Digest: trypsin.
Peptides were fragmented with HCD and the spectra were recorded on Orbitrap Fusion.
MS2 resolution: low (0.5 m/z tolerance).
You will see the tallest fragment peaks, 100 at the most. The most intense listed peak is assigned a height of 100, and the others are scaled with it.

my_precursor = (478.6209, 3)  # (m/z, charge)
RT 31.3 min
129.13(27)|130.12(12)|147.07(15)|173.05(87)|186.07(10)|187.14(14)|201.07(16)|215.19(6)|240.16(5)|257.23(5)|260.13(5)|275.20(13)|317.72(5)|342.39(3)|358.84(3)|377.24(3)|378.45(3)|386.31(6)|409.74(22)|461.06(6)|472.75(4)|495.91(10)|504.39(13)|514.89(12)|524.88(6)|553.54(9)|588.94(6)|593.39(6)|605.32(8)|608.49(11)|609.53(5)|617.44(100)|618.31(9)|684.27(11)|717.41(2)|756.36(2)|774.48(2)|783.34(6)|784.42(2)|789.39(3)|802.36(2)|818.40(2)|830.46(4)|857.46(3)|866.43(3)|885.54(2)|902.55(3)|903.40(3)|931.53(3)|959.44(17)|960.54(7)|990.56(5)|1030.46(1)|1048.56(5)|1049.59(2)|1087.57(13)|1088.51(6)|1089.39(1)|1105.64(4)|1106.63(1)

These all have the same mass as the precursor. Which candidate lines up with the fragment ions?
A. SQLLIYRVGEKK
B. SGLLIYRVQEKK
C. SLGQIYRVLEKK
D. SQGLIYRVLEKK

C
Matched fragment ions of the b and y series: 8 for A, 5 for B, 11 for C and 9 for D.

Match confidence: 0.99
Assigned peaks:
mz,ion
129.13,y1-H2O
147.07,y1
173.05,a2
201.07,b2
240.16,b3-H2O
257.23,y2-H2O
275.20,y2
409.74,b7^2
472.75,precursor-H2O^3
524.88,y8^2
588.94,y9^2
608.49,y10-H2O^2
617.44,y10^2
818.40,b7
1030.46,b9
1048.56,y8
1049.59,y8 isotope